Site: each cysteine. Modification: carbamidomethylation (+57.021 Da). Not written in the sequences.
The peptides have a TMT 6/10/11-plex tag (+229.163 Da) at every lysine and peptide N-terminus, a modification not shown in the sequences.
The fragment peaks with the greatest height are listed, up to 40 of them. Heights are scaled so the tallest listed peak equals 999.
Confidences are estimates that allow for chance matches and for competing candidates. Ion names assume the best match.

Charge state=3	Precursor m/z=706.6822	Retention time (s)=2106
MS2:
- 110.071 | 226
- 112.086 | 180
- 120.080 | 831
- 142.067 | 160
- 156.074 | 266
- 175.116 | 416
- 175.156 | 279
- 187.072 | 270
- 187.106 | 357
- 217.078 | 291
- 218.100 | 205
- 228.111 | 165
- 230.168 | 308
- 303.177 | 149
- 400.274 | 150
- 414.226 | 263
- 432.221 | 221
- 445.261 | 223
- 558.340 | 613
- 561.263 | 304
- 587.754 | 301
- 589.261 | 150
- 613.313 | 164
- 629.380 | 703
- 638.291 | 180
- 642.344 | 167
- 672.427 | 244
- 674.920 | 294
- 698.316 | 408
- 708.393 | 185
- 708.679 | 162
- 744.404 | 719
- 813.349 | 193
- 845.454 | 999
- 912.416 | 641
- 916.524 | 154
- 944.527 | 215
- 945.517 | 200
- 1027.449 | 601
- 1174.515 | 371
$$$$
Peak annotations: b7 845.454; immonium F 120.080; b6 744.404; b5 629.380; y7 912.416; b4 558.340; y8 1027.449; y1 175.116; y5 698.316; y9 1174.515; intact tag 230.168; y4 561.263; y9++ 587.754; internal AD 187.072; immonium H 110.071; b3 445.261; y3 432.221; b8 944.527; y6 813.349; immonium R-NH3 112.086; a8 916.524; y2 303.177
Suggested sequence: TGGLADTVFDVDHEEQR [99%]
Chemical formula: C87[13C]4H141N24[15N]O33
Error: +0.9 ppm
Matched intensity: 70%
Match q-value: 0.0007
Order taken from the database: T1-G3

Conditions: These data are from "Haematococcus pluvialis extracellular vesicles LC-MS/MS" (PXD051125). The study profiles the proteins of extracellular vesicles isolated from the culture medium of the microalga Haematococcus pluvialis at three growth stages (green vegetative motile, green nonmotile, red nonmotile cyst), grown under high light and sodium acetate stress. Two biological replicates per stage were TMT-labelled, pooled, and fractionated by HPLC before LC-MS/MS. The sample: organism: Haematococcus pluvialis; material: extracellular vesicles from culture medium; treatment: high light (350 µmol/m2/s) and sodium acetate (45 mM) stress; extract: exosome protein extraction kit, tryptic peptides; method: TMT labelling, HPLC fractionation, LC-MS/MS. The digesting enzyme was trypsin.